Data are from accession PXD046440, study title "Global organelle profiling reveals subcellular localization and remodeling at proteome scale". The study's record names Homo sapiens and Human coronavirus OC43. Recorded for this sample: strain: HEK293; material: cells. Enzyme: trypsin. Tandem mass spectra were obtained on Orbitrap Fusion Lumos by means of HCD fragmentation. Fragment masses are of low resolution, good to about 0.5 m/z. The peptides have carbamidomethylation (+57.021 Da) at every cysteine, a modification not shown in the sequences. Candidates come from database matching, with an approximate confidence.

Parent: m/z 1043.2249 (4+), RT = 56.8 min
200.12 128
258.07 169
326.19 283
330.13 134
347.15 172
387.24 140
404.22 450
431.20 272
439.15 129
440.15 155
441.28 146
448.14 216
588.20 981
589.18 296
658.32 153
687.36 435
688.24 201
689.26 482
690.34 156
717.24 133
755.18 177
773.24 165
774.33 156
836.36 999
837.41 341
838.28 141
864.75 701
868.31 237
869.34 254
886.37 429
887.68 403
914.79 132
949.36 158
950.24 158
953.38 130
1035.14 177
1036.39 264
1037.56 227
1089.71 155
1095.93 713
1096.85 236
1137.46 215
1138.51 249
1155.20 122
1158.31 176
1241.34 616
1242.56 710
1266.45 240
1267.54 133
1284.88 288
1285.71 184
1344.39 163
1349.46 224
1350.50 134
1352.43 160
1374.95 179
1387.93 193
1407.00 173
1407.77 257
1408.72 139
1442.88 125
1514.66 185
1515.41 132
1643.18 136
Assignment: QAFTPIDLPCGSADESPAGDRECQTSLETSIFTPSPCK
Match probability: 99%
Theoretical neutral mass: 4168.8664 Da
Intensity explained: 54%
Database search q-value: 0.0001
Protein: Hamartin (TSC1, Q92574)
Position in protein: 550-587
Species: Homo sapiens
Precursor neutral mass: 4168.870 Da
Residues whose order the peaks leave open: Q1-A2, P5-I6, P9-C10, G11-A13, P17-E22, C23-T25, S26-L27, P34-S35, P36-K38
Assigned peaks: b2+ 200.12, b3-NH3+ or b6++ 330.13, b3+ 347.15, b7++ or y3-NH3+ 387.24, y3+ 404.22, b4-NH3+ 431.20, b4+ 448.14, y5+ 588.20, y5+ isotope 589.18, b6+ 658.32, y6+ 689.26, y6+ isotope 690.34, b7+ 773.24, y7+ 836.36, y7+ isotope 837.41, b8-H2O+ 868.31, b8-NH3+ 869.34, b8+ 886.37, y8+ 949.36, y9+ 1036.39, y10+ 1137.46, b22++ 1158.31, y22++ 1241.34, y11+ 1266.45, y11+ isotope 1267.54, y23++ 1284.88, y24++ 1349.46, b25++ 1352.43, y25++ 1407.00, y28++ 1514.66, y30++ 1643.18